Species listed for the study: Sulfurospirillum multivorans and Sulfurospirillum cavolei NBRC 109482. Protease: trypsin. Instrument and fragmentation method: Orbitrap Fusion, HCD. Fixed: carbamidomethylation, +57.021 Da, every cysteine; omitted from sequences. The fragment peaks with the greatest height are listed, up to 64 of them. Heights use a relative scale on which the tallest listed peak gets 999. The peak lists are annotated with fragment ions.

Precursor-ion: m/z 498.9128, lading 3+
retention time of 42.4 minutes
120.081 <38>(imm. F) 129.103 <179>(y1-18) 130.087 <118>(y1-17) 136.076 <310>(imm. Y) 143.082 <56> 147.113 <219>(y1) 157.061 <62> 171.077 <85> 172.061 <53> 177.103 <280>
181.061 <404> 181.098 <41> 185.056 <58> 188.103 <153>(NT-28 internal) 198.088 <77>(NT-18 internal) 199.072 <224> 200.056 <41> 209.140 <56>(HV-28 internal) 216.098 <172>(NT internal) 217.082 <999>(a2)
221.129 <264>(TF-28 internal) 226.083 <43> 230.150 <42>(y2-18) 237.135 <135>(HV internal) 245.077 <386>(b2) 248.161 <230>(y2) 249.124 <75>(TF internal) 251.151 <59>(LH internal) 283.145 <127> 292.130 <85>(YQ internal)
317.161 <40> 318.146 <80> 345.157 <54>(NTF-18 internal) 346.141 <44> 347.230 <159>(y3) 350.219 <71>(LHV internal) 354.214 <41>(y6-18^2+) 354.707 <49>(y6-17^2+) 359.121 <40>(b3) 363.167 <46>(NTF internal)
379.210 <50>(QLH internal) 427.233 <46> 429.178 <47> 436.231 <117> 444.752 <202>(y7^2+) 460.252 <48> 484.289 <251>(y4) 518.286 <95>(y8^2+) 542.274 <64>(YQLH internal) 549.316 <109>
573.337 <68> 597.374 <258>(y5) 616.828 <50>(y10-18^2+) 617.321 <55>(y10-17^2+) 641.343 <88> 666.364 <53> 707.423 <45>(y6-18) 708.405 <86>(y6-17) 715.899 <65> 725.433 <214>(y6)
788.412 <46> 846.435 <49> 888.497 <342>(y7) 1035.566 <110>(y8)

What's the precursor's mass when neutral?
Using (m/z − 1.00728) × 3, the mass is 1493.717 Da.

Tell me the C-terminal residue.
Lysine (K)

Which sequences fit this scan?
1. DENTFYQLHVTK: 0.99